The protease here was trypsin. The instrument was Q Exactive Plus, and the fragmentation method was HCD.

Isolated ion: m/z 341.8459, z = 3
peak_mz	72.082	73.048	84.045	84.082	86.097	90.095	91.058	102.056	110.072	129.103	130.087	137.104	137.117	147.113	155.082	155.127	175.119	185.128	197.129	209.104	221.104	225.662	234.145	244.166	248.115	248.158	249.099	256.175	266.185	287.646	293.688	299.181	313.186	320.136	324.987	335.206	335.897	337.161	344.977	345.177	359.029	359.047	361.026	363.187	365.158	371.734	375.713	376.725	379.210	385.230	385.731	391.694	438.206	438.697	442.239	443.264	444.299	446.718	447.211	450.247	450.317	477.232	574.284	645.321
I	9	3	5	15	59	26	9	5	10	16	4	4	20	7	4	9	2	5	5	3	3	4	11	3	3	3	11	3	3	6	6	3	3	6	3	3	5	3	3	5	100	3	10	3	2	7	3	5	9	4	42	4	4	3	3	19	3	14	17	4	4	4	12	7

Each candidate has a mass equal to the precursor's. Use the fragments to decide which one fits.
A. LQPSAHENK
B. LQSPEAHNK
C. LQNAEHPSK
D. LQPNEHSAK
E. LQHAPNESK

Answer: E

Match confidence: 0.99
Interpreted peaks:
147.113  y1 +K
234.145  y2 +S
363.187  y3 +E
477.232  y4 +N
574.284  y5 +P
287.646  y5++
645.321  y6 +A
391.694  y7++ +H
379.210  b3 +LQH
450.247  b4 +A
129.103  y1-H2O
130.087  y1-NH3
345.177  y3-H2O
446.718  y8-H2O++
447.211  y8-NH3++
337.161  internal QHA
84.045  immonium E-H2O
84.082  immonium K-NH3
86.097  immonium L/I
102.056  immonium E
110.072  immonium H